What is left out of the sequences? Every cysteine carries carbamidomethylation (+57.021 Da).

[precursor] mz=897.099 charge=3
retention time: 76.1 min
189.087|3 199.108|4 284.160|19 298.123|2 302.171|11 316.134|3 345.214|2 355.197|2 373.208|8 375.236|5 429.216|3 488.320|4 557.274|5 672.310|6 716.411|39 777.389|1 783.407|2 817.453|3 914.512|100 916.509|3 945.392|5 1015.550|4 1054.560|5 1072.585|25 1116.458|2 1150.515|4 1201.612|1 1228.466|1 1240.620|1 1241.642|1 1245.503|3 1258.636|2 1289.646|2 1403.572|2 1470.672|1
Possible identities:
  TSLAPSMLQDSADNGEGTPTPMLSIR [90%]
Molecular formula: C111H185N31O42S2 | Explained intensity: 91% | Precursor neutral mass: 2688.275 Da | Order not shown by the fragments: T1-S2, P5-N14, P21-M22, S24-R26
Annotation: {"y8+": 914.51, "y6+": 716.41, "y10+": 1072.59, "b3-H2O+": 284.16, "b3+": 302.17, "b4+": 373.21, "y3+": 375.24, "y10-H2O+": 1054.56, "internal PSMLQ": 557.27, "internal TP": 199.11, "y22-NH3++": 1150.52, "y9+": 1015.55, "y4+": 488.32, "y7+": 817.45, "internal PSM": 316.13, "b2+": 189.09, "internal PSML": 429.22, "y12+": 1258.64, "b4-H2O+": 355.20, "a4+": 345.21, "internal PSM-H2O": 298.12, "b8-H2O+": 783.41, "b15-H2O+": 1470.67, "y12-H2O+": 1240.62, "y11+": 1201.61}

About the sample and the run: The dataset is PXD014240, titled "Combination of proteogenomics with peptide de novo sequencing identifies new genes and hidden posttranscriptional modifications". In terms of species, the sample is from Sordaria macrospora. Sample details: strain: R19027 (wild type); genotype: wild type; genome: PRJNA391581; material: mycelium; time: 7 days; medium: BMM liquid medium; method: trypsin digestion, pH 8. The proteins were cleaved with trypsin.